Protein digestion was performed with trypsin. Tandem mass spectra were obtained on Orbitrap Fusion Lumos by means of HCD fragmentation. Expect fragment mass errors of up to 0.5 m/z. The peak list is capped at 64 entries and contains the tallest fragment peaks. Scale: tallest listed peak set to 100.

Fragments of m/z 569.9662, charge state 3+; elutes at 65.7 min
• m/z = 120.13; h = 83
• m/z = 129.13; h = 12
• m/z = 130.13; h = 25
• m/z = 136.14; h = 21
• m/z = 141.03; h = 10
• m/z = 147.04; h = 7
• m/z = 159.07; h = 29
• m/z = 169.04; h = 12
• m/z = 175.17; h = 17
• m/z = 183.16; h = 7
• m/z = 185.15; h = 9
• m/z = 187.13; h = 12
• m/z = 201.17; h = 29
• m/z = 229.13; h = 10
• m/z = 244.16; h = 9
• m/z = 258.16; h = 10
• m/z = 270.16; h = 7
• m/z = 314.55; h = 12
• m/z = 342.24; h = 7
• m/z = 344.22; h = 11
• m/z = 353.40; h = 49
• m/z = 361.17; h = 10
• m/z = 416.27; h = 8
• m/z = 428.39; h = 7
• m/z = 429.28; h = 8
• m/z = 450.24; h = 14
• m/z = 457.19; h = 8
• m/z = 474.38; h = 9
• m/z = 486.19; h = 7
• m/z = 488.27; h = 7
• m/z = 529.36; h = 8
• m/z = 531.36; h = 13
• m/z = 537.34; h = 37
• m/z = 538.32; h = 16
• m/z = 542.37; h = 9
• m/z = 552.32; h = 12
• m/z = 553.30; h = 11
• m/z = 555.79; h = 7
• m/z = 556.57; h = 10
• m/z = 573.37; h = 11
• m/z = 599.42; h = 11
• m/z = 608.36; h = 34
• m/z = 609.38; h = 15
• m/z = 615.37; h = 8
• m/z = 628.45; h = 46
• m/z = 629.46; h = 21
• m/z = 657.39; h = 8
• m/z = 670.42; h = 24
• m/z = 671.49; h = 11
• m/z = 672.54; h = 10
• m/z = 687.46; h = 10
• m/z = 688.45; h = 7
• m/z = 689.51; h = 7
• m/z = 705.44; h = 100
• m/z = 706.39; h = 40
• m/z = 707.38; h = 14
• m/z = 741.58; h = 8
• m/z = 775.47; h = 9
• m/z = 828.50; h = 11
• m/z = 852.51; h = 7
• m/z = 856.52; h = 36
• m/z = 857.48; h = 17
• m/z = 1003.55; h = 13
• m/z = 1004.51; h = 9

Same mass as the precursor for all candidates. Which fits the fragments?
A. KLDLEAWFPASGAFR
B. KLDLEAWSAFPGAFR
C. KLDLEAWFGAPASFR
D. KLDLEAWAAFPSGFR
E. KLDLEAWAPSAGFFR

Option: A; peptide: KLDLEAWFPASGAFR. In terms of matched b and y ions, the counts are 13 for A, 8 for B, 9 for C, 7 for D and 8 for E.

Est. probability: 99%
Peak assignments:
ion	m/z
immonium F	120.13
immonium W	159.07
y1	175.17
y7++	353.40
y4	450.24
y5	537.34
y5 13C	538.32
b5	599.42
y6	608.36
y6 13C	609.38
b6	670.42
b6 13C	671.49
y7	705.44
y7 13C	706.39
y8	852.51
b7	856.52
b7 13C	857.48
b8	1003.55
b8 13C	1004.51